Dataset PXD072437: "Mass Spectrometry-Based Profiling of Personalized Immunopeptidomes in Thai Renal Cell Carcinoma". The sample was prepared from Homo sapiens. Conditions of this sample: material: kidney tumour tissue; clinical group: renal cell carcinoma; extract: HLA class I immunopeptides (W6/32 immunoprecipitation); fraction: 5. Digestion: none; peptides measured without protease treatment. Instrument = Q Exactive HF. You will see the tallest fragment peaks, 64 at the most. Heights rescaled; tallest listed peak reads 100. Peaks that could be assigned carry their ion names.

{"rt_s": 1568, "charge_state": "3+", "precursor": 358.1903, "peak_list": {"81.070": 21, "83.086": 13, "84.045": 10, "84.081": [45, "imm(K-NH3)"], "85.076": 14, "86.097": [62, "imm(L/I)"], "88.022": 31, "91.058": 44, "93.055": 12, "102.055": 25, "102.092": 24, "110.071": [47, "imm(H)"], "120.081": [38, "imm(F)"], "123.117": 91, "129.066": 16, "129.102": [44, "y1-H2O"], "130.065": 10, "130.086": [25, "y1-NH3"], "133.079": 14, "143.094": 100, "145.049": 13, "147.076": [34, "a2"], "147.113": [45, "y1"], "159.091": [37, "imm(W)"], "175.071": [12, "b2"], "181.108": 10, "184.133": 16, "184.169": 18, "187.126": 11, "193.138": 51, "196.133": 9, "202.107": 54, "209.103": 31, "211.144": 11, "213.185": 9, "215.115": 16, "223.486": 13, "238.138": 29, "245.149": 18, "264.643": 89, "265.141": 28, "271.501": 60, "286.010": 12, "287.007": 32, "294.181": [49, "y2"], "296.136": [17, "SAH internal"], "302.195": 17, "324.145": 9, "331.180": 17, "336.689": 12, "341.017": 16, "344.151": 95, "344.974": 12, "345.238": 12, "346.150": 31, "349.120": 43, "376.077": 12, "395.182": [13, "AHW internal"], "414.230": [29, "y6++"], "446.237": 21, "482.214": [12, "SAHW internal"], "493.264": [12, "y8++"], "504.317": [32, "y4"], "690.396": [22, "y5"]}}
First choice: SSAHWPIFK [0.99]
Theoretical neutral mass: 1071.5502 Da
Precursor error: -1.0 ppm
Cleavages seen: 7 of 8
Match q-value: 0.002
Organism: Homo sapiens
Measured neutral mass: 1071.549 Da
Residues whose order the peaks leave open: P6-I7